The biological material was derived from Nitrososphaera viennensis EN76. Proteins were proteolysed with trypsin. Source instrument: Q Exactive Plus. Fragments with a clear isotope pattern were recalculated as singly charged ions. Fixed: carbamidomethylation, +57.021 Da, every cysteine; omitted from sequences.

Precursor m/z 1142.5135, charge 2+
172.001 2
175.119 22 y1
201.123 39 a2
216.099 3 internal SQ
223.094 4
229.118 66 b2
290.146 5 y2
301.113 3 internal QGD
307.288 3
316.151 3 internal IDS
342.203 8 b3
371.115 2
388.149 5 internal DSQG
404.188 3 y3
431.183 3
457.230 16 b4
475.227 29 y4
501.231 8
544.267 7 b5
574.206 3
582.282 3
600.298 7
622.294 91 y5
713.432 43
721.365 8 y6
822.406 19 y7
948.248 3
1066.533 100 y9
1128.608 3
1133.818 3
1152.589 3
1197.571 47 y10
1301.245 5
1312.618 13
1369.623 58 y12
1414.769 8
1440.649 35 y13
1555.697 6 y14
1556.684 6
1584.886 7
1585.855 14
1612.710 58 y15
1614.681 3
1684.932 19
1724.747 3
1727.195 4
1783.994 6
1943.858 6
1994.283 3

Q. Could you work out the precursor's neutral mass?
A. 2283.012 Da; that is (m/z − 1.00728) times 2.

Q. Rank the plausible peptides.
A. DIIDSQGDAGDMPFTVFANDR
Certainty: 99%

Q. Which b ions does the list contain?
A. b2, b3, b4 and b5.

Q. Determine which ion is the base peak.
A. m/z 1066.533 is assigned as y9, that is, the last 9 residues (PFTVFANDR), charge 1+.

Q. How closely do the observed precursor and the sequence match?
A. m/z calculated: 1142.5130. Resulting error: +0.5 ppm.